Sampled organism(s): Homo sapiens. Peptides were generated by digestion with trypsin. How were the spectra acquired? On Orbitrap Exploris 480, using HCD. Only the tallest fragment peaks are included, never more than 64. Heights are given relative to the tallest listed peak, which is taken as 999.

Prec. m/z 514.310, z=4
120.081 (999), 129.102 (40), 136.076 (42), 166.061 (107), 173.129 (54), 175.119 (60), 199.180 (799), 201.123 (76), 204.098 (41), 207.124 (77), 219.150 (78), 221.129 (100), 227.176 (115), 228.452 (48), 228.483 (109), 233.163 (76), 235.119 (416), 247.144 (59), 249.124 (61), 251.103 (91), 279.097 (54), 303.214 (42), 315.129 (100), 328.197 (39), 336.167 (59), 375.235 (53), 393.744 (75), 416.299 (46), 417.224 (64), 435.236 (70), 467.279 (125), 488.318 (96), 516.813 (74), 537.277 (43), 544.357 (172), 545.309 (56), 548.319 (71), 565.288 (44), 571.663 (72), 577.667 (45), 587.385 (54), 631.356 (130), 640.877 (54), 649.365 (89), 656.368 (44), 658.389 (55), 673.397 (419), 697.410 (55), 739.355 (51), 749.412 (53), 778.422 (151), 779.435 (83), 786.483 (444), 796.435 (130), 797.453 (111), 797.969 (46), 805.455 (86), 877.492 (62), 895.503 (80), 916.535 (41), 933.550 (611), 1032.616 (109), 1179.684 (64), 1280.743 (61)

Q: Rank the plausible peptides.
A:
#1 LIPHTVLTFVFLEQLRK (confidence 99%)

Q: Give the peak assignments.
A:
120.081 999 imm F
129.102 40 y1-18
136.076 42 n/a
166.061 107 n/a
173.129 54 int TV-28
175.119 60 n/a
199.180 799 a2
201.123 76 int TV
204.098 41 n/a
207.124 77 int PH-28
219.150 78 int FV-28
221.129 100 int TF-28
227.176 115 b2
228.452 48 n/a
228.483 109 n/a
233.163 76 n/a
235.119 416 int PH
247.144 59 int FV
249.124 61 int TF
251.103 91 n/a
279.097 54 n/a
303.214 42 y2
315.129 100 n/a
328.197 39 y5-18^2+
336.167 59 int PHT
375.235 53 n/a
393.744 75 y6^2+
416.299 46 y3
417.224 64 n/a
435.236 70 int PHTV
467.279 125 y7^2+
488.318 96 n/a
516.813 74 y8^2+
537.277 43 n/a
544.357 172 y4
545.309 56 n/a
548.319 71 int PHTVL
565.288 44 n/a
571.663 72 n/a
577.667 45 y14^3+
587.385 54 n/a
631.356 130 n/a
640.877 54 y10^2+
649.365 89 int PHTVLT
656.368 44 y5-17
658.389 55 n/a
673.397 419 y5
697.410 55 y11^2+
739.355 51 n/a
749.412 53 n/a
778.422 151 n/a
779.435 83 n/a
786.483 444 y6
796.435 130 n/a
797.453 111 n/a
797.969 46 n/a
805.455 86 n/a
877.492 62 n/a
895.503 80 n/a
916.535 41 y7-17
933.550 611 y7
1032.616 109 y8
1179.684 64 y9
1280.743 61 y10

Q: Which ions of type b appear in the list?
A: b2.